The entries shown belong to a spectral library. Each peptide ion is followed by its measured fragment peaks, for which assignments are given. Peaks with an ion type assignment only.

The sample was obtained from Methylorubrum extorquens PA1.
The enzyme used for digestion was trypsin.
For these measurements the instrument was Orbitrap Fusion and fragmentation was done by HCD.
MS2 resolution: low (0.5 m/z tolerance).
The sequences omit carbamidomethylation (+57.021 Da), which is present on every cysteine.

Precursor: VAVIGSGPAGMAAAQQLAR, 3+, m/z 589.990
-----
171.14,428 = b2
175.20,214 = y1
246.08,251 = y2
270.20,338 = b3
383.18,170 = b4
440.39,141 = b5
487.20,367 = y4
506.22,108 = b12^2
592.86,256 = y12^2
597.41,106 = y5-H2O
598.34,115 = y5-NH3
615.38,550 = y5
616.32,152 = y5+i
621.64,92 = y13^2
668.48,352 = y6-H2O
686.44,585 = y6
687.35,138 = y6+i
693.47,116 = y15^2
757.46,1000 = y7
758.47,232 = y7+i
809.53,245 = b10
828.60,606 = y8
829.51,245 = y8+i
940.51,138 = b11
959.64,224 = y9
1016.54,160 = y10
1087.53,176 = y11
-----
Estimated probability: 99%

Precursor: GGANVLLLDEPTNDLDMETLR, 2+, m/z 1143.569
-----
175.08,216 = y1
186.18,283 = b3
283.15,269 = b4-NH3
300.10,294 = b4
382.12,1000 = b5-NH3
383.06,201 = b5-NH3+i
389.21,260 = y3
399.15,568 = b5
400.24,200 = b5+i
484.28,439 = a6
512.20,715 = b6
625.35,312 = b7
649.32,493 = y5
721.44,469 = b8-NH3
738.42,249 = b8
877.57,202 = y7
1304.58,312 = y11
1305.66,234 = y11+i
1433.80,211 = y12
-----
Estimated probability: 99%

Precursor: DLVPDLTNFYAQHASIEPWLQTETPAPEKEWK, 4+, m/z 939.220
-----
201.16,741 = a2
229.07,1000 = b2
300.26,90 = a3
328.24,108 = b3
333.26,76 = y2
408.74,102 = y6^2
572.28,68 = y4-H2O
658.47,126 = y11^2
779.12,72 = y13^2
816.55,115 = y6
913.92,188 = y23^3
984.50,207 = y8
1032.68,67 = y17-H2O^2
1072.33,135 = y27^3
1085.49,153 = y9
1110.53,111 = y28^3
1120.54,150 = y19^2
1143.16,532 = y29^3
1175.99,123 = y30^3
1189.47,129 = y20^2
1289.07,148 = y22^2
1315.75,116 = y11
1370.07,69 = y23^2
1551.48,67 = y26^2
-----
Estimated probability: 99%

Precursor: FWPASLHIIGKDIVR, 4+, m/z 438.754
-----
110.22,114 = H immonium
120.18,606 = F immonium
159.08,238 = W immonium
175.09,1000 = y1
306.15,463 = a2
334.09,169 = b2
344.40,143 = y6^2
387.23,196 = y3
403.16,96 = a3
457.43,101 = y8^2
473.81,463 = y13^3
502.30,250 = y4 or b4
526.02,379 = y9^2
626.20,421 = y11^2 or b11^2
630.38,90 = y5
661.37,347 = y12^2
687.45,636 = y6
688.41,210 = y6+i
800.58,549 = y7
801.57,213 = y7+i
913.64,176 = y8
914.64,126 = y8+i
-----
Estimated probability: 99%

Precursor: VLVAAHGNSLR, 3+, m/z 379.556
-----
110.23,89 = H immonium
158.06,120 = y1-NH3
175.18,178 = y1
185.09,575 = a2
195.26,38 = b2-H2O
213.14,189 = b2
342.21,1000 = y6^2
413.48,243 = y8^2
425.13,90 = b9^2
462.95,200 = y9^2
489.21,105 = y4
519.33,41 = y10^2
546.31,715 = y5
547.31,256 = y5+i
683.37,169 = y6
754.44,124 = y7
755.43,66 = y7+i
825.50,60 = y8
-----
Estimated probability: 99%

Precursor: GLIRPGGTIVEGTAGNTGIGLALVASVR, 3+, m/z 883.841
-----
175.16,263 = y1
343.19,315 = y3-H2O
361.07,351 = y3
432.24,742 = y4
440.32,591 = b4
482.93,351 = b10^2
531.30,630 = y5
594.38,329 = b6
644.56,909 = y6
715.53,1000 = y7
716.64,428 = y7+i
798.32,454 = b17^2
828.56,397 = y8
865.64,405 = b9
964.69,653 = b10
1055.78,776 = y11
1056.62,598 = y11+i
1093.64,554 = b11
1251.95,344 = b13
-----
Estimated probability: 99%